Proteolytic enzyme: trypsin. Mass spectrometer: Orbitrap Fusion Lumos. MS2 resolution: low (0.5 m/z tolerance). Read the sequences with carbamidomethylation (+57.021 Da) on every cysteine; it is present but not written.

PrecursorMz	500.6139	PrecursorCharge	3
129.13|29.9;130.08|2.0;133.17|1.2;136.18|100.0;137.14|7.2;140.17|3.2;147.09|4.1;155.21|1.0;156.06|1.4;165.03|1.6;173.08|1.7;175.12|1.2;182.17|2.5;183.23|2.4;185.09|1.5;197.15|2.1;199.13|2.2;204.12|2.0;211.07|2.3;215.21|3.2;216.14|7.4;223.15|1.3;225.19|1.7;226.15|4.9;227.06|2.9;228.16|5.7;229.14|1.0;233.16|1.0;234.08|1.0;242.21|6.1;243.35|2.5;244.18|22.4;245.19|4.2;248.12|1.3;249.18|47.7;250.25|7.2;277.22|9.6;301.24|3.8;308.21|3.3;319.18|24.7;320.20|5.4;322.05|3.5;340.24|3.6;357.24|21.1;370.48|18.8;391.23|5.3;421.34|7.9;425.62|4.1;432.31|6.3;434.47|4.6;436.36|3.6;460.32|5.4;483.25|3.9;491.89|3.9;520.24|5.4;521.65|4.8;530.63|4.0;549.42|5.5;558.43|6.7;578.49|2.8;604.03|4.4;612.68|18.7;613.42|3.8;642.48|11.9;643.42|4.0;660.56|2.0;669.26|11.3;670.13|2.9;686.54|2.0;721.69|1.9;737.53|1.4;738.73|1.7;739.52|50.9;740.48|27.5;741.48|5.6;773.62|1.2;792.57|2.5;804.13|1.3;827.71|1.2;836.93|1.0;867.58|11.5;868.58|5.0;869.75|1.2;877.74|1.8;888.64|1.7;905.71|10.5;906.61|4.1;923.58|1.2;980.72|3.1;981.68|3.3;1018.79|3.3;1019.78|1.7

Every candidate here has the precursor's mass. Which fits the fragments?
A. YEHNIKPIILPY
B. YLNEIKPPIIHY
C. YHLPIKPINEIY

YLNEIKPPIIHY, choice B. Matched b and y ion counts: 4 for A, 16 for B and 4 for C.

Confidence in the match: very high, 99%
Identified fragments: 182.17 [y1], 319.18 [y2], 432.31 [y3], 642.48 [y5], 739.52 [y6], 370.48 [y6++], 867.58 [y7], 980.72 [y8], 612.68 [y10++], 669.26 [y11++], 277.22 [b2], 391.23 [b3], 520.24 [b4], 301.24 [y2-H2O], 249.18 [a2], 136.18 [immonium Y], 643.42 [y5 iso1], 740.48 [y6 iso1], 868.58 [y7 iso1]